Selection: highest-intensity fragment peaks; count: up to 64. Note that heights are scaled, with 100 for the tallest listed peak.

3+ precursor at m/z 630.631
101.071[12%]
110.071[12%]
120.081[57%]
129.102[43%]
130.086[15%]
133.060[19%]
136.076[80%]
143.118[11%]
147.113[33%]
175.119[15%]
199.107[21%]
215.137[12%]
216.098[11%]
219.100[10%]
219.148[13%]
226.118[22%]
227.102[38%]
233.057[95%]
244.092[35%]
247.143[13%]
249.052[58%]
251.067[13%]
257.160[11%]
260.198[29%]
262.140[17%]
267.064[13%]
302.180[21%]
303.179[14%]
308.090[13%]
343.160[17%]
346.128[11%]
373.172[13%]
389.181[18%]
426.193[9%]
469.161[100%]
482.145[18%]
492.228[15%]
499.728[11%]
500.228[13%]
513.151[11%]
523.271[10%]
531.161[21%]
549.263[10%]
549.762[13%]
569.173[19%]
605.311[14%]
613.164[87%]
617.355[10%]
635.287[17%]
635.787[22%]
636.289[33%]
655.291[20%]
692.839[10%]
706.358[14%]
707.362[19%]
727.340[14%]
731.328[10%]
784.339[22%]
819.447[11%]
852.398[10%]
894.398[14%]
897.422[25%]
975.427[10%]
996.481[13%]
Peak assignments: 101.071 -> imm. Q | 129.102 -> y1-18 | 130.086 -> y1-17 | 136.076 -> imm. Y | 147.113 -> y1 | 216.098 -> a2 | 244.092 -> b2 | 262.140 -> y2 | 343.160 -> b3 | 373.172 -> y3-18 | 389.181 -> YPQ internal | 492.228 -> y4 | 635.787 -> y10-17^2 | 636.289 -> y10-17^2 13C | 655.291 -> y5 | 692.839 -> y11^2 | 731.328 -> b6 | 784.339 -> y6 | 894.398 -> b7 | 897.422 -> y7 | 996.481 -> y8
First choice: DQVYPQYVIEYTEDK
How sure: very high, 99%
Alternative assignments: none in contention
Modified residues: none; Formula: C86H124N18O30; Intensity explained: 33%; Protein: Zinc finger CCCH-type antiviral protein 1 (ZC3HAV1, Q7Z2W4); Location: 883-897; Protein's organism: Homo sapiens; Observed mass: 1888.871 Da; Residues the ladder does not order: D1-Q2, P5-Q6, T12-E13

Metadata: In terms of species, the sample is from Homo sapiens. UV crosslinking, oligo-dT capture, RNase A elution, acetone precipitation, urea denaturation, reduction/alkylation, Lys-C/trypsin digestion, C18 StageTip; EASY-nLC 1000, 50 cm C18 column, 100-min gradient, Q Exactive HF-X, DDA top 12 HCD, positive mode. The enzyme used for digestion was trypsin. The technique used to fragment the peptides was HCD.